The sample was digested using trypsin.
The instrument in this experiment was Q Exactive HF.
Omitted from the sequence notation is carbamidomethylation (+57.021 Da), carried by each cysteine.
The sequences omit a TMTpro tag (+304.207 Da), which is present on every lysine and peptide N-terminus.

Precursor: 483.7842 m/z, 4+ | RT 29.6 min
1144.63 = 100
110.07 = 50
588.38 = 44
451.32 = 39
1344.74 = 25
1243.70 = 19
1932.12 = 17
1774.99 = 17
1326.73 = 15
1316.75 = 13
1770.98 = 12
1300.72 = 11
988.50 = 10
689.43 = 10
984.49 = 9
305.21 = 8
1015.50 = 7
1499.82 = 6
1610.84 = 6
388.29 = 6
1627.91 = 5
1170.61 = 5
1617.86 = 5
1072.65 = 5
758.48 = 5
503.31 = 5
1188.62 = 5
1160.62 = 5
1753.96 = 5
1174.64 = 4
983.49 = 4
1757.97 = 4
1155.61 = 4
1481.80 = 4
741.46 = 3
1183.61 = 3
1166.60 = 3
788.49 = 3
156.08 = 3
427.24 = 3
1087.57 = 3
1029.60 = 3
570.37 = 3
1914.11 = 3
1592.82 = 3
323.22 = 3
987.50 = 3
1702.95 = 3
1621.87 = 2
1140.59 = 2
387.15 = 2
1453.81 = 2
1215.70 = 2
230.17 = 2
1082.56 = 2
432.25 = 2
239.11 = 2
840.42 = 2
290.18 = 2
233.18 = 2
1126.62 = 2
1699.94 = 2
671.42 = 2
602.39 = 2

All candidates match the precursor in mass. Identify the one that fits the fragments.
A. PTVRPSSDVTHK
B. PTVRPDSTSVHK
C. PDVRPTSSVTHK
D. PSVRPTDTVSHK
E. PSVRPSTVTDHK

A, namely PTVRPSSDVTHK. Totals of matched b and y ions: 13 for A, 8 for B, 9 for C, 4 for D and 5 for E.

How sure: 99%
Peak annotations: 110.07 [imm(H)]; 239.11 [internal TH]; 305.21 [whole tag]; 387.15 [internal PSSD]; 451.32 [y1]; 503.31 [b2]; 570.37 [y2-H2O]; 588.38 [y2]; 602.39 [b3]; 671.42 [y3-H2O]; 689.43 [y3]; 741.46 [b4-NH3]; 758.48 [b4]; 788.49 [y4]; 1029.60 [b7]; 1126.62 [b8-H2O]; 1144.63 [b8]; 1174.64 [y8]; 1215.70 [a9]; 1243.70 [b9]; 1316.75 [a10]; 1326.73 [b10-H2O]; 1344.74 [b10]; 1453.81 [a11]; 1481.80 [b11]; 1932.12 [prec]